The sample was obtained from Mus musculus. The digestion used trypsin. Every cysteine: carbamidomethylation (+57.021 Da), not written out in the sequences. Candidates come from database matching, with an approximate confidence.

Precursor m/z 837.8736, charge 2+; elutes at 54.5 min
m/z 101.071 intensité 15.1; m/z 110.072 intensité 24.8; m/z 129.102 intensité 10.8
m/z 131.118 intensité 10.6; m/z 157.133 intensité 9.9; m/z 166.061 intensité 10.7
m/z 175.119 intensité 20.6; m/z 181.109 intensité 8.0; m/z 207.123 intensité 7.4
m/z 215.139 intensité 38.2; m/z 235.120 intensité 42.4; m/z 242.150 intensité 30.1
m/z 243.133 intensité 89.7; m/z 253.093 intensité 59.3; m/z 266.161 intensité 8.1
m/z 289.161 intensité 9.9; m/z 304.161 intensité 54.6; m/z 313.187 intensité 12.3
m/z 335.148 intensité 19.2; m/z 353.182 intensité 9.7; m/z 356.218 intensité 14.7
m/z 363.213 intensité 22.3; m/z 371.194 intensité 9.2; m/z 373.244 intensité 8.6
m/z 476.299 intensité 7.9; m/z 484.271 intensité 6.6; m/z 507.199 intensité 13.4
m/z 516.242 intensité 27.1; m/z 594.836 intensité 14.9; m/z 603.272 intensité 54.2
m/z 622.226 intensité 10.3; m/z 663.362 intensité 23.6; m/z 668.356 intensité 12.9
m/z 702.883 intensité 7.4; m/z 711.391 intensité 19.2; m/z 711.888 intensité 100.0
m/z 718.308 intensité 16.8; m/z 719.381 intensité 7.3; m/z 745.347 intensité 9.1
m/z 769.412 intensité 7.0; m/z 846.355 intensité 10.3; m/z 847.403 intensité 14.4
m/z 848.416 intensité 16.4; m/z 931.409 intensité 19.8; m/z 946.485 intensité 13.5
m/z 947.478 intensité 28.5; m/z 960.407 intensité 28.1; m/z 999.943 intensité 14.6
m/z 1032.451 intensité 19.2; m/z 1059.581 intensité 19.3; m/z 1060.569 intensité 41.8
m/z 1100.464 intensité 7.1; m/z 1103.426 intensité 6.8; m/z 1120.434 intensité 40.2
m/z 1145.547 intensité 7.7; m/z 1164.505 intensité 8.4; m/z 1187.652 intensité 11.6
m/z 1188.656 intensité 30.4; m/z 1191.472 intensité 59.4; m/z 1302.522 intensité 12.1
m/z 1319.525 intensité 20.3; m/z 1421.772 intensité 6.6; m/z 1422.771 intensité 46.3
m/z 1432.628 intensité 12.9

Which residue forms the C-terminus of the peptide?
It is arginine (R).

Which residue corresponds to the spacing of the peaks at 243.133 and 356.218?
The spacing comes out at 113.085. That corresponds to leucine or isoleucine (L/I), residue mass 113.084.

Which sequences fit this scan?
1) IELQACNQDSPDER (prob. 99%)

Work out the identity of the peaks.
101.071 immonium Q
175.119 y(1)
215.139 a(2)
243.133 b(2)
304.161 y(2)
313.187 internal LQA
353.182 internal ELQ-H2O
356.218 b(3)
371.194 internal ELQ
484.271 b(4)
516.242 y(4)
603.272 y(5)
718.308 y(6)
846.355 y(7)
960.407 y(8)
1120.434 y(9)
1191.472 y(10)
1319.525 y(11)
1432.628 y(12)
Looks chimeric with: HDPHKLVEGCLVGGR [z=2] - b(2) 253.093, y(3) 289.161, y(8) 847.403, y(11) 1187.652, y(13) 1421.772